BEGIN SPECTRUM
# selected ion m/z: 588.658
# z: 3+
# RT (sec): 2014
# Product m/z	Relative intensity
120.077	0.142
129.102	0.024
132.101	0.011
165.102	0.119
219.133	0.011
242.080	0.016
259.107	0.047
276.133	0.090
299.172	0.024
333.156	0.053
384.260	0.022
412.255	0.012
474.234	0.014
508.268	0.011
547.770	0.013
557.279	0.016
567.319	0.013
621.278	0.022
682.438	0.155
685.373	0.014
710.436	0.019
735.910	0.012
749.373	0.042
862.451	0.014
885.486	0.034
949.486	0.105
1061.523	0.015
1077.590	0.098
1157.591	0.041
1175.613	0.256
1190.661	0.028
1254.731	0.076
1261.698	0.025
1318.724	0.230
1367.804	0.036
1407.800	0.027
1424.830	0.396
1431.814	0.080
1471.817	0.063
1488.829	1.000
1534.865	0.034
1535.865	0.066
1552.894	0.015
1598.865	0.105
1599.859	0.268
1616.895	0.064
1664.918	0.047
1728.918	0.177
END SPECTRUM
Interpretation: FQGLGALKSLKM(+15.99)QRNG - near certain, 99%
Theoretical neutral mass: 1762.9512 Da
Explained intensity: 71%
Bonds covered: 12 of 15
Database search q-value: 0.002
Organism: Homo sapiens
Neutral mass: 1762.952 Da
Residues the ladder does not order: Q13-G16
Marked peaks:
- b2-NH3, 259.11
- b2, 276.13
- int(QGL), 299.17
- b3, 333.16
- y4, 474.23
- b6-NH3, 557.28
- y5, 621.28
- y6-CH4SO, 685.37
- y14-H2O^2, 735.91
- y6, 749.37
- y7, 862.45
- b9-NH3, 885.49
- y8, 949.49
- y9, 1077.59
- y10, 1190.66
- y12-CH4SO, 1254.73
- y11, 1261.70
- y12, 1318.72
- y13-CH4SO, 1367.80
- y14-CH4SO, 1424.83
- y13, 1431.81
- y14-NH3, 1471.82
- y14, 1488.83
- y15-CH4SO, 1552.89
- y15-H2O, 1598.87
- y15-NH3, 1599.86
- y15, 1616.90

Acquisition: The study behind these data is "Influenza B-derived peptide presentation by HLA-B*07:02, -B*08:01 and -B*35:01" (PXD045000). Biological source: Homo sapiens. Recorded for this sample: strain: C1R.B*07:02; material: B-lymphoblastoid cells; genotype: transfected with HLA-B*07:02; treatment: uninfected; extract: HLA class I peptides immunopurified with W6/32 antibody; fraction: pool 1. No protease step here; the peptides were measured undigested. Instrument | Q Exactive.